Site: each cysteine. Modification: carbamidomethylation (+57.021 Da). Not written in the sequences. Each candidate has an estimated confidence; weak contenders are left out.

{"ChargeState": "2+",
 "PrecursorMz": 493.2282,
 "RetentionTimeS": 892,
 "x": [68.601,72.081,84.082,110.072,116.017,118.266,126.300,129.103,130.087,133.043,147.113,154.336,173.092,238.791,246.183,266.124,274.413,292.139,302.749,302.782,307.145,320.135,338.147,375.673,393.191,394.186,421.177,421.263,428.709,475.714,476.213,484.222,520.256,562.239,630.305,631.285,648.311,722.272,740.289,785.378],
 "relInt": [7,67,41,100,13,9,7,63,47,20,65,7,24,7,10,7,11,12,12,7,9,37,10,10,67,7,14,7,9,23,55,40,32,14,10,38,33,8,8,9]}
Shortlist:
* EAHQNCVK (0.99)
Monoisotopic mass: 984.4447 Da
Matched intensity: 76%
Bonds covered: 6 of 7
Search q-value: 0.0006
From protein: Mitochondrial inner membrane protease ATP23 (Dmel\CG5131, Q9VJD0)
Species: Drosophila melanogaster
Observed mass: 984.442 Da
Explained peaks: [(147.113, "y1"), (246.183, "y2"), (520.256, "y4"), (648.311, "y5"), (785.378, "y6"), (393.191, "y6++"), (428.709, "y7++"), (338.147, "b3"), (129.103, "y1-H2O"), (130.087, "y1-NH3"), (631.285, "y5-NH3"), (320.135, "b3-H2O"), (562.239, "b5-H2O"), (722.272, "b6-H2O"), (173.092, "a2"), (484.222, "prec-H2O++"), (266.124, "internal HQ"), (72.081, "immonium V"), (84.082, "immonium K-NH3"), (110.072, "immonium H"), (133.043, "immonium C(cam)")]

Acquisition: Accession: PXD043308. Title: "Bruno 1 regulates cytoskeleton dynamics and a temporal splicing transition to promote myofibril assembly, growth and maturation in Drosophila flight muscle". Sample origin: Drosophila melanogaster. Sample details: material: flight muscle. The digesting enzyme was trypsin. MS instrument: Q Exactive HF | fragmentation: HCD.